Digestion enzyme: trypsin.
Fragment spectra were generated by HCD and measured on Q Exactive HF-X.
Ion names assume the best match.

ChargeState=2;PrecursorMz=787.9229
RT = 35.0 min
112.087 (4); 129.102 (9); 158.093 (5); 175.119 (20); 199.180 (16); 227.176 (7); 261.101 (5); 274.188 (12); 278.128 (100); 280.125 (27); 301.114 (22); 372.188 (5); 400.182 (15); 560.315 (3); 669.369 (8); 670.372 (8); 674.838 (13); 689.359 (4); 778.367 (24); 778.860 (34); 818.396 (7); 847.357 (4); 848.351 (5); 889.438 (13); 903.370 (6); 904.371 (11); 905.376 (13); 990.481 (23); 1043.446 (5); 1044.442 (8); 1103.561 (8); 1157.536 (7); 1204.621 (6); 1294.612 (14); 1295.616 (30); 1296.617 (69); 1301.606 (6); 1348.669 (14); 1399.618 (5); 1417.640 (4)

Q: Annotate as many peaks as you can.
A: y(1) 175.119; y(4) 560.315; y(5) 689.359; y(6) 818.396; y(7) 889.438; y(8) 990.481; y(9) 1103.561; y(10) 1204.621; y(12) 1348.669; y(12)(2+) 674.838; b(2) 227.176; y(1)-17 158.093; a(2) 199.180; imm(R-17) 112.087

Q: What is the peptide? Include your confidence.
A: LLGSTLTAEEKQER, 99%

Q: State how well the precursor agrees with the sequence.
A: A theoretical m/z of 787.9229 puts the error at +0.1 ppm.

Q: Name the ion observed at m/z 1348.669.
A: m/z 1348.669 is y(12): the last 12 residues (GSTLTAEEKQER), charge 1+.

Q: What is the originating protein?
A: Actin-related protein 5 (Actr5, Q80US4), residues 284 to 297.

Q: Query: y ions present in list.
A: y1, y4, y5, y6, y7, y8, y9, y10 and y12.